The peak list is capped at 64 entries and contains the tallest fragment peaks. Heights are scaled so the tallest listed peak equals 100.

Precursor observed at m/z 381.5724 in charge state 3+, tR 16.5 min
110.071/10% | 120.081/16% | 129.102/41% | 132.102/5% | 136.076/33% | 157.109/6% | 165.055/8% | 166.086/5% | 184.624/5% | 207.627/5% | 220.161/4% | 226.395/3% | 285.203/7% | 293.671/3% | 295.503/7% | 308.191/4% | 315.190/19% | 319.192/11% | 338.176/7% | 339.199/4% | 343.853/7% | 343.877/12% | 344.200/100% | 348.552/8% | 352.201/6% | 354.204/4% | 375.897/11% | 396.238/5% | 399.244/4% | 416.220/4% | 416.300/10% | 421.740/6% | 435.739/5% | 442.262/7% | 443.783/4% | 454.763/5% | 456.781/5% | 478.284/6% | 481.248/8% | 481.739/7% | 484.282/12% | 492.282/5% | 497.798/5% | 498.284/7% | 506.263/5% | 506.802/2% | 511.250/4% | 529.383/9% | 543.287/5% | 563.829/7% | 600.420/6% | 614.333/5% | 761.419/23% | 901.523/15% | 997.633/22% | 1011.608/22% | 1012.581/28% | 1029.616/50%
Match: RKEEAIRKI
Match probability: 99%
Modifications: none | Elemental formula: C49H91N17O14 | Bonds covered: 7 of 8 | Protein's organism: Homo sapiens
Interpreted peaks:
110.071/10% unknown | 120.081/16% unknown | 129.102/41% unknown | 132.102/5% y1 | 136.076/33% unknown | 157.109/6% unknown | 165.055/8% unknown | 166.086/5% unknown | 184.624/5% unknown | 207.627/5% b3++ | 220.161/4% unknown | 226.395/3% unknown | 285.203/7% b2 | 293.671/3% unknown | 295.503/7% unknown | 308.191/4% unknown | 315.190/19% unknown | 319.192/11% unknown | 338.176/7% unknown | 339.199/4% unknown | 343.853/7% unknown | 343.877/12% unknown | 344.200/100% unknown | 348.552/8% unknown | 352.201/6% unknown | 354.204/4% unknown | 375.897/11% parent-NH3+++ | 396.238/5% b3-H2O | 399.244/4% unknown | 416.220/4% unknown | 416.300/10% y3 | 421.740/6% unknown | 435.739/5% unknown | 442.262/7% b7++ | 443.783/4% unknown | 454.763/5% unknown | 456.781/5% unknown | 478.284/6% unknown | 481.248/8% unknown | 481.739/7% unknown | 484.282/12% unknown | 492.282/5% unknown | 497.798/5% b8-NH3++ | 498.284/7% unknown | 506.263/5% unknown | 506.802/2% unknown | 511.250/4% unknown | 529.383/9% y4 | 543.287/5% b4 | 563.829/7% unknown | 600.420/6% y5 | 614.333/5% b5 | 761.419/23% unknown | 901.523/15% unknown | 997.633/22% unknown | 1011.608/22% b8 | 1012.581/28% unknown | 1029.616/50% unknown

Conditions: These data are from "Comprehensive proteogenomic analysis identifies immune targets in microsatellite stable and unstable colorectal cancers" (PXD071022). Taxon: Homo sapiens. Take into account that no protease digestion was applied to these peptides. The experiment used Orbitrap Ascend as its mass spectrometer.